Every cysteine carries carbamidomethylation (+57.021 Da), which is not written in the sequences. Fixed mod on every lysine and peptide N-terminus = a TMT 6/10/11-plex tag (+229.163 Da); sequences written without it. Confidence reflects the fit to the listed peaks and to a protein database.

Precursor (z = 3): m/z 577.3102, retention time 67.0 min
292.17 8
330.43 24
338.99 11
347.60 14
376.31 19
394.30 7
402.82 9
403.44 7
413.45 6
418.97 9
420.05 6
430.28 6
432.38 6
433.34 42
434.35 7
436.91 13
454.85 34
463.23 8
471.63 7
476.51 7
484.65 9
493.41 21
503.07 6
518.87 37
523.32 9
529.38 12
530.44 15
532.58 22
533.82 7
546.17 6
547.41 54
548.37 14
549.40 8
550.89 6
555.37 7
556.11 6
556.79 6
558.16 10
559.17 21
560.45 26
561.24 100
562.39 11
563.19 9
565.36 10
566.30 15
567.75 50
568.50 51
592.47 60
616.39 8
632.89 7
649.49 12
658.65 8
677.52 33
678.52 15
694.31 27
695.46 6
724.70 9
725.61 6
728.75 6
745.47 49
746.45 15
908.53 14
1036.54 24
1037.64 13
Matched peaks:
- 376.31: y(1)
- 433.34: y(2)
- 547.41: y(3)
- 694.31: y(4)
- 493.41: y(6)²⁺
- 558.16: y(7)²⁺
- 529.38: b(3)
- 616.39: b(4)
- 745.47: b(5)
- 908.53: b(6)
- 454.85: b(6)²⁺
- 1036.54: b(7)
- 518.87: b(7)²⁺
- 592.47: b(8)²⁺
- 649.49: b(9)²⁺
- 434.35: y(2) M+1
- 548.37: y(3) M+1
- 695.46: y(4) M+1
- 746.45: b(5) M+1
- 1037.64: b(7) M+1
First choice: AIN[Deamidated]SEYQFNGK
Reliability: 0.95
Precursor mass error: -0.0 ppm | Matched intensity: 43% | Bond coverage: 8 of 10 | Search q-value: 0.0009 | Protein match: Ferredoxin--NADP reductase (Synpcc7942_0978, Q31PL1) | Protein positions: 276-286 | Organism: Synechococcus elongatus | Neutral mass: 1728.909 Da

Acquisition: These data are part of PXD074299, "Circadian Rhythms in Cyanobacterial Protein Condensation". The material is from Synechococcus elongatus PCC 7942 = FACHB-805. Pellet and supernatant proteins chloroform-methanol extracted, trypsin digested, TMT labelled and fractionated; nano C18 Reprosil column, 180 min ACN gradient, Orbitrap Fusion Lumos DDA top20 HCD. Sample conditions: strain: PCC 7942; time: dawn; extract: insoluble pellet fraction. Digested with trypsin. Fragmentation by CID; spectra measured on Orbitrap Fusion Lumos. Fragment m/z values are accurate only to about 0.5.